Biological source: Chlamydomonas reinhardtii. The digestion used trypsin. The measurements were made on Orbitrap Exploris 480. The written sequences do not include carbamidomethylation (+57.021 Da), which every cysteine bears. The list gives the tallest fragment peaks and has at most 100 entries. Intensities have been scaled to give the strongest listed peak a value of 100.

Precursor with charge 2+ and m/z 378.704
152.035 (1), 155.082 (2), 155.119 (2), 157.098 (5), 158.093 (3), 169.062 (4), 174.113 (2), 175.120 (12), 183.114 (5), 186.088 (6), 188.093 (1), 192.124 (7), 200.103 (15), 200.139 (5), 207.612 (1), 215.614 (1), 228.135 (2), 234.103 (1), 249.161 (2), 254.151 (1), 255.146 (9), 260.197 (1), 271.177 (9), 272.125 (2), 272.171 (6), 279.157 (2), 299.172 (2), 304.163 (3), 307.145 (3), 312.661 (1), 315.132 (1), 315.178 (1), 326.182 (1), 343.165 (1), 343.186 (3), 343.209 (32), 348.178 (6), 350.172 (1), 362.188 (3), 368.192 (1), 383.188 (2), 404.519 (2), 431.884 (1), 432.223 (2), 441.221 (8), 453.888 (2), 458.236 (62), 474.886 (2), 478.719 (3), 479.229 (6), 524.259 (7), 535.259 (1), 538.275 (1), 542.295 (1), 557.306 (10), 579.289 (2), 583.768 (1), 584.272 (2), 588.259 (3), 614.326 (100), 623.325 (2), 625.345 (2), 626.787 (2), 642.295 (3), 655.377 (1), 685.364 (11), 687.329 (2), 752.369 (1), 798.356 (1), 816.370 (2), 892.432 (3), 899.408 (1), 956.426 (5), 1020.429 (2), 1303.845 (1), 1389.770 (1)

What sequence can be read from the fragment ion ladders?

In neutral form, the 2+ precursor at m/z 378.704 has a mass of 755.393 Da.

y ladder from the C-terminus, baseline water + proton = 19.018:
y1 175.120: +156.102 = R
y2 272.171: +97.051 = P
y3 343.209: +71.038 = A
y4 458.236: +115.027 = D
y5 557.306: +99.070 = V
y6 614.326: +57.020 = G
y7 685.364: +71.038 = A
Step from the last y ion to MH+: 71.04 = A

b ions: N-terminus first, starting mass one proton (1.007):
b 200.103: +199.096 = a gap that may be A + Q (this step gives no order)
b 299.172: +99.069 = V

The peptide assignment is AAGVDAPR, for which the calculated mass is 755.393 Da.

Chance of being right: 99%
Identified fragments: 614.33 = y6, 458.24 = y4, 343.21 = y3, 200.10 = b3, 175.12 = y1, 685.36 = y7, 557.31 = y5, 255.15 = y2-NH3, 271.18 = a4, 272.17 = y2, 157.10 = internal-GV, 158.09 = y1-NH3, 343.19 = y7²⁺, 228.14 = internal-AGV, 272.13 = internal-GVD, 279.16 = y5²⁺, 299.17 = b4, 326.18 = y3-NH3